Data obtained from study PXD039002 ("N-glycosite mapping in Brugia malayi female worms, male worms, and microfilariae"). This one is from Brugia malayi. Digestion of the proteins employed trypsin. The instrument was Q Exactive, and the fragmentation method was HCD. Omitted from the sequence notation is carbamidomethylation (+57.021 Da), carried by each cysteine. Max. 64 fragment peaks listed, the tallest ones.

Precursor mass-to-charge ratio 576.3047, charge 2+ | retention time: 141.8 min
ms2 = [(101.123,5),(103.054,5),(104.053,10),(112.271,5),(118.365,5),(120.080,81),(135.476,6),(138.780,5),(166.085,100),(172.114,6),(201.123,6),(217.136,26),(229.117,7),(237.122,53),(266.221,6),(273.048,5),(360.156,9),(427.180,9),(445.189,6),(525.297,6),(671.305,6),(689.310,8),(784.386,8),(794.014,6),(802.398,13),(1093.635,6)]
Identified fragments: 166.085 y1, 237.122 y2, 360.156 b3, 689.310 b6, 802.398 b7, 671.305 b6-H2O, 784.386 b7-H2O, 217.136 a2, 201.123 internal-LD-CO, 229.117 internal-LD, 445.189 internal-DLDT, 104.053 Imm-M, 120.080 Imm-F
Ranked matches:
1. MLDLDTLIAF | 0.99
Modified residues: none; Molecular formula: C53H86N10O16S; Theoretical neutral mass: 1150.5944 Da; Error: +0.4 ppm; Explained intensity: 82%; Bonds covered: 5 of 9; Species: Brugia malayi; Peptide ends: one end was not made by the enzyme